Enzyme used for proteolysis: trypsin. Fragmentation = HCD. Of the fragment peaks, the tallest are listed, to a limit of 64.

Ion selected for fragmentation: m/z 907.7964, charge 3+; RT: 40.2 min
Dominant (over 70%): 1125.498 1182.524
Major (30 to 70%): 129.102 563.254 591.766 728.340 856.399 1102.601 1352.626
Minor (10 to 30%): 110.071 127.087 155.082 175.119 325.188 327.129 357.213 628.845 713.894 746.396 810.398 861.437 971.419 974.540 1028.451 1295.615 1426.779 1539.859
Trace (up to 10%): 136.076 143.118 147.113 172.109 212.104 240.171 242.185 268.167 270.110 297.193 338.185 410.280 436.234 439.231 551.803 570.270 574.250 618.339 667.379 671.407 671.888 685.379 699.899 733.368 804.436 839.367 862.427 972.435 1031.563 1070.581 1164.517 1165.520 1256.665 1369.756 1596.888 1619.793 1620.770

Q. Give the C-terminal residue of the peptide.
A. Arginine (R).

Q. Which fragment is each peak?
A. 110.071 -> imm. H, 127.087 -> int(PG-CO), 136.076 -> imm. Y, 155.082 -> int(PG), 175.119 -> y1, 212.104 -> int(PN), 242.185 -> b2, 268.167 -> int(PGI), 270.110 -> int(PGD), 325.188 -> b6-H2O 2+, 327.129 -> int(DPN), 338.185 -> y2, 357.213 -> b3, 439.231 -> y3, 551.803 -> b11 2+, 563.254 -> y10 2+, 570.270 -> y4, 591.766 -> y11 2+, 618.339 -> int(PNVHGI), 628.845 -> b13 2+, 667.379 -> b6, 685.379 -> b14 2+, 713.894 -> b15 2+, 728.340 -> y6, 733.368 -> y14 2+, 804.436 -> b7, 810.398 -> y16 2+, 839.367 -> y7-NH3, 856.399 -> y7, 971.419 -> y8, 974.540 -> b9, 1028.451 -> y9, 1031.563 -> b10, 1102.601 -> b11, 1125.498 -> y10, 1164.517 -> y11-H2O, 1165.520 -> y11-H2O M+1, 1182.524 -> y11, 1256.665 -> b13, 1295.615 -> y12, 1352.626 -> y13, 1369.756 -> b14, 1426.779 -> b15, 1539.859 -> b16, 1596.888 -> b17, 1619.793 -> y16

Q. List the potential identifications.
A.
1. LKDPNVHGIGAPGIGIGPGDQGTMTYR, near certain

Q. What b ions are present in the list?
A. b2, b3, b6, b7, b9, b10, b11, b13, b14, b15, b16 and b17.

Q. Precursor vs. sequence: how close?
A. With a calculated m/z of 907.7974, the error comes to -1.1 ppm.